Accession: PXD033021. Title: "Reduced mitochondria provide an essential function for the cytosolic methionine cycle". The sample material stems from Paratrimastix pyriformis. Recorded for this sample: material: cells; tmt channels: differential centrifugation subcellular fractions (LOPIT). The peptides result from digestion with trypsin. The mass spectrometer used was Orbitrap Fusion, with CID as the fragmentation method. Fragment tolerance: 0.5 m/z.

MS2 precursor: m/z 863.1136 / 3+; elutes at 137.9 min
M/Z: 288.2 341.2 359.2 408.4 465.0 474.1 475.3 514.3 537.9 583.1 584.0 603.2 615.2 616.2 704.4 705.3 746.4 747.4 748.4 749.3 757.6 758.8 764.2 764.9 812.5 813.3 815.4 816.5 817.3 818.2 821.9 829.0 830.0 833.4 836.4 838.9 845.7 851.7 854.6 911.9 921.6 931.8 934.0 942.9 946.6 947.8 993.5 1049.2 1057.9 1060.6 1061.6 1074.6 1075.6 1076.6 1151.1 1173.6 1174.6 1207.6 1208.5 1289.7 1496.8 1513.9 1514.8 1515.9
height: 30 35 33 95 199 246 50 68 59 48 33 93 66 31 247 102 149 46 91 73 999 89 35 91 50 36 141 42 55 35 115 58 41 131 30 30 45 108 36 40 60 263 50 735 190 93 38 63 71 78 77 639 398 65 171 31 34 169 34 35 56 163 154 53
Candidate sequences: {"(tmt)-GQVTMSIQPQDLENITEDAIR": "99%"}
Mods: a TMT 6/10/11-plex tag on the N-terminus | Elemental formula: C106[13C]4H184N29[15N]O39S | Error: +1.1 ppm | Bonds covered: 16 of 20 | Species: Paratrimastix pyriformis | Precursor neutral mass: 2586.319 Da | Order not shown by the fragments: G1-V3, P9-D11
Peak annotations: 288.2 (y2); 341.2 (y3-H2O); 359.2 (y3); 474.1 (y4); 475.3 (y4 iso1); 514.3 (b3); 603.2 (y5); 615.2 (b4); 616.2 (b4 iso1); 704.4 (y6); 705.3 (y6 iso1); 746.4 (b5); 747.4 (b5 iso1); 748.4 (y13-H2O++); 757.6 (y13++); 764.9 (b12++); 812.5 (y14-H2O++); 815.4 (b6-H2O); 817.3 (y7); 818.2 (y7 iso1); 829.0 (b13++); 833.4 (b6); 921.6 (y16++); 931.8 (y8); 942.9 (b15++); 946.6 (b7); 947.8 (b7 iso1); 1060.6 (y9); 1074.6 (b8); 1075.6 (b8 iso1); 1173.6 (y10); 1207.6 (b20++); 1513.9 (y13); 1514.8 (y13 iso1)